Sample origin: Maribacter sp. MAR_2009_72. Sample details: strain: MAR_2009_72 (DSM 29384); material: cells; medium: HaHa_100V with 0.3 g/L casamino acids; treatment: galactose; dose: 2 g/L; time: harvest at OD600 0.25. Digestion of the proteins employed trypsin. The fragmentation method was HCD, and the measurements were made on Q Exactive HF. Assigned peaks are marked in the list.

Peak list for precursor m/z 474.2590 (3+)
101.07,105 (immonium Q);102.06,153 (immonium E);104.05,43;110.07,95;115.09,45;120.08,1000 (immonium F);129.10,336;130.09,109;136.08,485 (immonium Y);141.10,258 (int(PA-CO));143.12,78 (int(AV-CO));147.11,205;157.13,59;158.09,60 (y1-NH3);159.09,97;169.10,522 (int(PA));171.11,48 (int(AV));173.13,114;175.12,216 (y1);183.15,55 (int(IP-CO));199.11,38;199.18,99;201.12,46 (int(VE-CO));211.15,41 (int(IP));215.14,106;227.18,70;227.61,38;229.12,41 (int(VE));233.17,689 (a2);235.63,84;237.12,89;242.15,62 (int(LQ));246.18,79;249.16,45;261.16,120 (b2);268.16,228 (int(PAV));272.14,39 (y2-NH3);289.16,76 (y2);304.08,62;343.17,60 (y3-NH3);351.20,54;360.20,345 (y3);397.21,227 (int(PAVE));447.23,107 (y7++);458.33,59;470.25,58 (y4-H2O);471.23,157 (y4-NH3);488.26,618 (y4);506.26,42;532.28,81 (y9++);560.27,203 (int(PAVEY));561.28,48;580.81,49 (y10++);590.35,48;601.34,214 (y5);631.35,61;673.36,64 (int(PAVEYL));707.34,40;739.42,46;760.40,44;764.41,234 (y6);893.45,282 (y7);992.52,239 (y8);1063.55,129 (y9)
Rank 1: FIPAVEYLQANR
Certainty: 0.85
Lower-ranked matches: FIPAVEYIQANR (0.15)
Modifications: none
Monoisotopic mass: 1419.7510 Da
Precursor error: +2.9 ppm
Explained intensity: 77%
Bonds covered: 10 of 11